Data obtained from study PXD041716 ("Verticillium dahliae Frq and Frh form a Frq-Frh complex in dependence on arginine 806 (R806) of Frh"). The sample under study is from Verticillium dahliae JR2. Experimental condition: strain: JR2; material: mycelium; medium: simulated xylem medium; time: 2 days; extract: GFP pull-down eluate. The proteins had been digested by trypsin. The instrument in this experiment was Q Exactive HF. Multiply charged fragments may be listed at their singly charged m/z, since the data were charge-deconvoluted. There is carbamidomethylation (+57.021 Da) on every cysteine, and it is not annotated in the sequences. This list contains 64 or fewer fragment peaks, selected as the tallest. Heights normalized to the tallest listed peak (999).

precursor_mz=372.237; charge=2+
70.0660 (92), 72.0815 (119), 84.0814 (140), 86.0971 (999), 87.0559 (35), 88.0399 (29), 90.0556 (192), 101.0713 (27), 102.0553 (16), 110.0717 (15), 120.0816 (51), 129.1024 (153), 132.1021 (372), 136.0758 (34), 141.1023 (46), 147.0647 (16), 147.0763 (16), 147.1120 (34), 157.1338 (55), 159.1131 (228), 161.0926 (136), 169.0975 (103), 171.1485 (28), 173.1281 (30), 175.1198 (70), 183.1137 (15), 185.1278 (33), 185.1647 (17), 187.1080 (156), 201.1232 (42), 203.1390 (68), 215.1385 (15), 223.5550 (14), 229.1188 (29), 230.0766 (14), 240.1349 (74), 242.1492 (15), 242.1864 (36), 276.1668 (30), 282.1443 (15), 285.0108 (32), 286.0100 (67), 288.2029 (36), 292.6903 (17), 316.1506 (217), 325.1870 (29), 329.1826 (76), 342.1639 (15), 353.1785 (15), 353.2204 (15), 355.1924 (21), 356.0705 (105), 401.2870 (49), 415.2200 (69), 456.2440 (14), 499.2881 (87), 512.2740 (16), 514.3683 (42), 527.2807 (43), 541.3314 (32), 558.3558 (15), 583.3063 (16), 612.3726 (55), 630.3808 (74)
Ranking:
1. TINVLAI (prob. 50%)
2. LKELGAI (prob. 5%)
The evidence is split between these peptides.
Precursor neutral mass: 742.459 Da
Peak labels, taking the likeliest candidate:
70.0660 92 ?
72.0815 119 Imm-V
84.0814 140 ?
86.0971 999 Imm-L/I
87.0559 35 Imm-N
88.0399 29 ?
90.0556 192 ?
101.0713 27 ?
102.0553 16 ?
110.0717 15 ?
120.0816 51 ?
129.1024 153 ?
132.1021 372 y1
136.0758 34 ?
141.1023 46 ?
147.0647 16 ?
147.0763 16 ?
147.1120 34 ?
157.1338 55 ?
159.1131 228 ?
161.0926 136 ?
169.0975 103 ?
171.1485 28 ?
173.1281 30 ?
175.1198 70 ?
183.1137 15 ?
185.1278 33 y2-H2O
185.1647 17 ?
187.1080 156 ?
201.1232 42 ?
203.1390 68 y2
215.1385 15 b2
223.5550 14 ?
229.1188 29 ?
230.0766 14 ?
240.1349 74 ?
242.1492 15 ?
242.1864 36 ?
276.1668 30 ?
282.1443 15 ?
285.0108 32 ?
286.0100 67 ?
288.2029 36 ?
292.6903 17 ?
316.1506 217 ?
325.1870 29 ?
329.1826 76 b3
342.1639 15 ?
353.1785 15 ?
353.2204 15 ?
355.1924 21 ?
356.0705 105 ?
401.2870 49 ?
415.2200 69 ?
456.2440 14 ?
499.2881 87 ?
512.2740 16 ?
514.3683 42 ?
527.2807 43 ?
541.3314 32 b5
558.3558 15 ?
583.3063 16 ?
612.3726 55 b6
630.3808 74 ?